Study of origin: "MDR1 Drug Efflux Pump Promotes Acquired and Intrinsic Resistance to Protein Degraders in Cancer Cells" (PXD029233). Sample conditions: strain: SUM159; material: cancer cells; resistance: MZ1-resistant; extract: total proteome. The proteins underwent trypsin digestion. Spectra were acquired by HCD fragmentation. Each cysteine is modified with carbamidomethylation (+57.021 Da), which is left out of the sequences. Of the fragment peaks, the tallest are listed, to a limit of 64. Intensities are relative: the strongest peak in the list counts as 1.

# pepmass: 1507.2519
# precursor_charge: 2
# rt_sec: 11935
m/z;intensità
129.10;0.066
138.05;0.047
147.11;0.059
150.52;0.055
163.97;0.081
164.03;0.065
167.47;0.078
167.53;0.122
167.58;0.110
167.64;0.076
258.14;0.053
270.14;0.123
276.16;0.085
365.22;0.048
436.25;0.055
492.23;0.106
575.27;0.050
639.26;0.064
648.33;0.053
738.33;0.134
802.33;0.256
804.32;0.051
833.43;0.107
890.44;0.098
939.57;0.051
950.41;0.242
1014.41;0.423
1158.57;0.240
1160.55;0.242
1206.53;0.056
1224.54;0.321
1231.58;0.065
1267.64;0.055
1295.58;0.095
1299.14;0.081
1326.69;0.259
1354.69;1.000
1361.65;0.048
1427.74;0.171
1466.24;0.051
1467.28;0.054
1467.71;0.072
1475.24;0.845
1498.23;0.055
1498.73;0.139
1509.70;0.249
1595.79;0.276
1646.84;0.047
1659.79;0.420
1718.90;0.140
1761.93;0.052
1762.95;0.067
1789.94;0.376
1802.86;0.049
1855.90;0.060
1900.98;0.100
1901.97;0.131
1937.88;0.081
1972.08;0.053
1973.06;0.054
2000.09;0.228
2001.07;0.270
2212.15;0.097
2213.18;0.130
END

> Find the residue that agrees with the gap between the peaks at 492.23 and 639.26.
The residue matching the gap of 147.03 is methionine (M) with oxidation, residue mass 147.04.

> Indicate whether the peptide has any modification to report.
Yes. Reportable: acetylation on the N-terminus and oxidation on M24.

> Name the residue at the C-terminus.
K, lysine.

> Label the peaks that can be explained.
147.11 [y1 +K], 276.16 [y2 +E], 492.23 [y4 +SE], 639.26 [y5 +M(+15.99)], 802.33 [y6 +Y], 1014.41 [y8 +PD], 1224.54 [y10 +PL], 1295.58 [y11 +A], 1659.79 [y15], 1855.90 [y17 +PV], 1299.14 [y24++], 270.14 [b3 +(+42.01)-AGV], 833.43 [b7], 890.44 [b8 +G], 1158.57 [b11 +PGN], 1354.69 [b13 +PV], 1718.90 [b17], 1789.94 [b18 +A], 2000.09 [b20 +PL], 2212.15 [b22 +PD], 129.10 [y1-H2O], 258.14 [y2-H2O], 738.33 [y6-CH4SO], 950.41 [y8-CH4SO], 1160.55 [y10-CH4SO], 1206.53 [y10-H2O], 1231.58 [y11-CH4SO], 1595.79 [y15-CH4SO], 1326.69 [a13], 1972.08 [a20], 1475.24 [prec-CH4SO++], 1498.23 [prec-H2O++], 1498.73 [prec-NH3++], 365.22 [int(PGPL)], 436.25 [int(PGPLA)]

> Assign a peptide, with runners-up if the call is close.
1. (+42.01)-AGVFPYRGPGNPVPGPLAPLPDYM(+15.99)SEEK	0.99

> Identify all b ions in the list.
b3, b7, b8, b11, b13, b17, b18, b20 and b22.

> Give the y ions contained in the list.
y1, y2, y4, y5, y6, y8, y10, y11, y15, y17 and y24.